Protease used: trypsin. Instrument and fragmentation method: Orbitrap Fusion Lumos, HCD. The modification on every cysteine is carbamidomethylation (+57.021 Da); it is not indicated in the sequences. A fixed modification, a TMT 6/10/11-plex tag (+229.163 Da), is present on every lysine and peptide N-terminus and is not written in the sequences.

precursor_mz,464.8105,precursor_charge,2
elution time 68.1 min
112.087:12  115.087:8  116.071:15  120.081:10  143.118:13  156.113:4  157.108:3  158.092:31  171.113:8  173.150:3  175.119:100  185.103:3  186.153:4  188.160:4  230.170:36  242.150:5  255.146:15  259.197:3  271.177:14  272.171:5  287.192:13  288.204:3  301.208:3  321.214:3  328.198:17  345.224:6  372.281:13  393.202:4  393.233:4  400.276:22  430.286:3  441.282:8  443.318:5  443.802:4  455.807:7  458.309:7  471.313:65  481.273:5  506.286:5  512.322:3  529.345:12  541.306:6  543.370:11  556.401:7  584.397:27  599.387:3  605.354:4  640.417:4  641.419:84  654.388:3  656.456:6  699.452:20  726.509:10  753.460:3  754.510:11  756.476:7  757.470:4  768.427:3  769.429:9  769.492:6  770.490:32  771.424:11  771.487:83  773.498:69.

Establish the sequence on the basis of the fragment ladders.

The precursor m/z of 464.8105 at charge 2+ translates to a neutral mass of 927.606 Da.

We read the y series from the C-terminus, starting from water plus a proton (19.018):
y1 175.119: +156.101 = R
y2 288.204: +113.085 = L/I
y3 345.224: +57.020 = G
y4 458.309: +113.085 = L/I
y5 529.345: +71.036 = A
From: last y ion; to: whole peptide (MH+); difference: 399.27 = a gap (could be A + V, or G + L/I, after taking off the terminal +229.16, in either order)

From a start of one proton (1.007), the b ions read from the N-terminal end:
b1 287.192: +286.185 = G with the terminal +229.16
b2 400.276: +113.084 = L/I
b3 471.313: +71.037 = A
b4 584.397: +113.084 = L/I
b5 641.419: +57.022 = G
b6 754.510: +113.091 = L/I
From the last b ion to the whole peptide (MH+ - H2O): 156.09 = R

For the matched peptide, GIALGLR, the calculated mass is 927.607 Da. The mass differences alone cannot distinguish L from I.

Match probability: 0.99
Peak identities:
175.119	y1
288.204	y2
345.224	y3
458.309	y4
529.345	y5
287.192	b1
400.276	b2
471.313	b3
584.397	b4
641.419	b5
754.510	b6
157.108	y1-H2O
158.092	y1-NH3
271.177	y2-NH3
328.198	y3-NH3
441.282	y4-NH3
512.322	y5-NH3
259.197	a1
372.281	a2
443.318	a3
556.401	a4
726.509	a6
455.807	p-H2O(2+)
143.118	internal LG-CO
171.113	internal LG
242.150	internal ALG
112.087	immonium R-NH3
230.170	tag ion